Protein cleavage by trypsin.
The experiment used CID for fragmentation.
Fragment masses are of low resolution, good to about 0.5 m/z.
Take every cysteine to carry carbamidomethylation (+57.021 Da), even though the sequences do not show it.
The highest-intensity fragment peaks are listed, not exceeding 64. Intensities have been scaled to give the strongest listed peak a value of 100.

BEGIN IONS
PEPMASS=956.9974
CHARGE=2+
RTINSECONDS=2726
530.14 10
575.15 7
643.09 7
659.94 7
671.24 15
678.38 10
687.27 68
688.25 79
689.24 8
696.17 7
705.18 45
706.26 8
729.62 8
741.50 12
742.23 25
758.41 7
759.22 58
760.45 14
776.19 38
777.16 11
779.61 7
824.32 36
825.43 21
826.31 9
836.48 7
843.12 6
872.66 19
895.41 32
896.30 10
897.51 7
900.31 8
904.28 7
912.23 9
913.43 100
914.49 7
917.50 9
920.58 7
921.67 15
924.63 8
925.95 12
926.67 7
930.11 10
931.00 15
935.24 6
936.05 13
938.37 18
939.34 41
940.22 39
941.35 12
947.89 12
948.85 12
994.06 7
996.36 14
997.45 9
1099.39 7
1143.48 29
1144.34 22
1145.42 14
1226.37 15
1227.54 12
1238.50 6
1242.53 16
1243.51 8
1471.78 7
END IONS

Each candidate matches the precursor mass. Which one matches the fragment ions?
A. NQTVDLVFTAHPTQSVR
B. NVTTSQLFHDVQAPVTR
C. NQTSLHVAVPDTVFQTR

Pick A, NQTVDLVFTAHPTQSVR. Matched ions (b and y): 12 for A, 5 for B and 2 for C.

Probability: 0.99
What each peak is:
ion	m/z
a5	530.14
b6	671.24
y12^2	678.38
y6	687.27
a7	742.23
y7	824.32
y7 13C	825.43
y8	895.41
y8 13C	896.30
b8-17	900.31
b8	917.50
precursor-18^2	947.89
y9	996.36
y9 13C	997.45
y10	1143.48
y10 13C	1144.34
b11	1226.37
b11 13C	1227.54
y11	1242.53
y11 13C	1243.51